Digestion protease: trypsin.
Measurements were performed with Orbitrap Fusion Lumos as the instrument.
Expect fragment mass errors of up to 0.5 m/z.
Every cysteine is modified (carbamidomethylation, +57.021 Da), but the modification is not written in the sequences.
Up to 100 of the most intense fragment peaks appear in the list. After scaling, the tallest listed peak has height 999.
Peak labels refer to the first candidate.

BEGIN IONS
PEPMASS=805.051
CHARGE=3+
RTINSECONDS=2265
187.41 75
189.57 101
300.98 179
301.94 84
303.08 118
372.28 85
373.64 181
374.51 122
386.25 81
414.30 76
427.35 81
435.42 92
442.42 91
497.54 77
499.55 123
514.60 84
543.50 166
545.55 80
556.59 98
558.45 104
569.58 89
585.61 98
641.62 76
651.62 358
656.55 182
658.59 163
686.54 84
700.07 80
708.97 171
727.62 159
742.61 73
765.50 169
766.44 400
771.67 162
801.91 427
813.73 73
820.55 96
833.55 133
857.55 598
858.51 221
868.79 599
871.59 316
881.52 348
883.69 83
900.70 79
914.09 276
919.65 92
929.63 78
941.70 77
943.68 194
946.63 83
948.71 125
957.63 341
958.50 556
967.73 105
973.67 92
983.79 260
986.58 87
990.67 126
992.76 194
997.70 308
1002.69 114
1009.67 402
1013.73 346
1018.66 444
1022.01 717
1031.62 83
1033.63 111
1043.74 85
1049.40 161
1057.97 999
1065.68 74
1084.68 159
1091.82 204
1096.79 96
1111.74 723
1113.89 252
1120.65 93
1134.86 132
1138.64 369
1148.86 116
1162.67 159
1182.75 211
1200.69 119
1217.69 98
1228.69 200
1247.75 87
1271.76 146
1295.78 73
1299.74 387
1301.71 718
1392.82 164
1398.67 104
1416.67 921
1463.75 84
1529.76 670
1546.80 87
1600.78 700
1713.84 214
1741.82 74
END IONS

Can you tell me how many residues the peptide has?
Number of residues: 21.

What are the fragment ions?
{"y3++": 187.41, "y6": 766.44, "y7": 881.52, "y8": 1009.67, "y9": 1138.64, "y10": 1301.71, "y10++": 651.62, "y11": 1416.67, "y11++": 708.97, "y12": 1529.76, "y12++": 765.50, "y13": 1600.78, "y14": 1713.84, "y14++": 857.55, "y15++": 914.09, "y16++": 957.63, "y17++": 1022.01, "y18++": 1057.97, "b8": 813.73, "b10": 997.70, "b10++": 499.55, "y11-H2O": 1398.67, "y16-H2O++": 948.71}

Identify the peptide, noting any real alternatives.
1. DALAESLLALDYEKDDYDTPR 0.99

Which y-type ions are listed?
y3, y6, y7, y8, y9, y10, y11, y12, y13, y14, y15, y16, y17 and y18.

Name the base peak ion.
m/z 1057.97 is labelled y18++, which refers to the last 18 residues (AESLLALDYEKDDYDTPR), charge 2+.